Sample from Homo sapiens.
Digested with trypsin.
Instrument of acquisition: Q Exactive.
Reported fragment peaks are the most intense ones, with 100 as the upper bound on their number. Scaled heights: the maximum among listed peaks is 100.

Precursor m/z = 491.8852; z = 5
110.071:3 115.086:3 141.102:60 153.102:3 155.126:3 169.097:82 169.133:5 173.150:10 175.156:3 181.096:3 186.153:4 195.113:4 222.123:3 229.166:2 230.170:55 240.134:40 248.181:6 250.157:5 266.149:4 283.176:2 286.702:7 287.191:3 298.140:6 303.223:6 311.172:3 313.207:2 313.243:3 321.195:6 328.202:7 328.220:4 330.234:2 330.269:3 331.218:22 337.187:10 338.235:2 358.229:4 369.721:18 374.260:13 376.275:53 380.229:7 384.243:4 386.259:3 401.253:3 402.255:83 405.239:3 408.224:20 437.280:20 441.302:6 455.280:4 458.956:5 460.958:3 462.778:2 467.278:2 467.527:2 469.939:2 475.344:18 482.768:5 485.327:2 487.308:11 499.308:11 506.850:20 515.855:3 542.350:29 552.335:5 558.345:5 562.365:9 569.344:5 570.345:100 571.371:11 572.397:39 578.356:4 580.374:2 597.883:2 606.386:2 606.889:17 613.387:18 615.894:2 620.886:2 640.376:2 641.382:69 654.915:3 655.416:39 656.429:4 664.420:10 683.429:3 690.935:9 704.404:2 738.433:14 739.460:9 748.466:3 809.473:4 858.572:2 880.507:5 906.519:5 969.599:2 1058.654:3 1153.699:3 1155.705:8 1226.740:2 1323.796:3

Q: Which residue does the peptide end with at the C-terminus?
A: K, that is, lysine.

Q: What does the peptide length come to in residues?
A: Peptide length = 18 residues.

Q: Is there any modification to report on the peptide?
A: Yes. The peptide carries the following: a TMT 6/10/11-plex tag on the N-terminus, a TMT 6/10/11-plex tag on K14, phosphorylation on T15 and a TMT 6/10/11-plex tag on K18.

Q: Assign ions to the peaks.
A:
| m/z | ion |
|---|---|
| 376.275 | y1 |
| 475.344 | y2 |
| 572.397 | y3 |
| 286.702 | y3++ |
| 704.404 | y8++ |
| 469.939 | y8+++ |
| 331.218 | b1 |
| 402.255 | b2 |
| 499.308 | b3 |
| 570.345 | b4 |
| 641.382 | b5 |
| 738.433 | b6 |
| 809.473 | b7 |
| 880.507 | b8 |
| 328.220 | y4-H3PO4++ |
| 506.850 | y5-H3PO4++ |
| 571.371 | y6-H3PO4++ |
| 606.889 | y7-H3PO4++ |
| 655.416 | y8-H3PO4++ |
| 690.935 | y9-H3PO4++ |
| 739.460 | y10-H3PO4++ |
| 384.243 | b2-H2O |
| 552.335 | b4-H2O |
| 303.223 | a1 |
| 374.260 | a2 |
| 542.350 | a4 |
| 613.387 | a5 |
| 141.102 | internal AP-CO |
| 169.097 | internal AP |
| 240.134 | internal APA |
| 266.149 | internal PAP |
| 298.140 | internal PAE |
| 311.172 | internal APAA |
| 337.187 | internal PAAP |
| 408.224 | internal PAAPA |
| 487.308 | internal EK[TMT6plex] |
| 558.345 | internal AEK[TMT6plex] |
| 230.170 | tag ion |

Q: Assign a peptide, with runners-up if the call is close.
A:
* [TMT6plex]-TAPAAPAAPAPAEK[TMT6plex]T[Phospho]PVK[TMT6plex] (confidence 99%)

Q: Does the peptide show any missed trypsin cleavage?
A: 1; cleavage was missed after K14.

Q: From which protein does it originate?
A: Histone H1.4 (H1-4, P10412), residues 4 to 21.

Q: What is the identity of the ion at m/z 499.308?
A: Ion: b3. m/z: 499.308. Corresponds to the first 3 residues (TAP), charge 1+.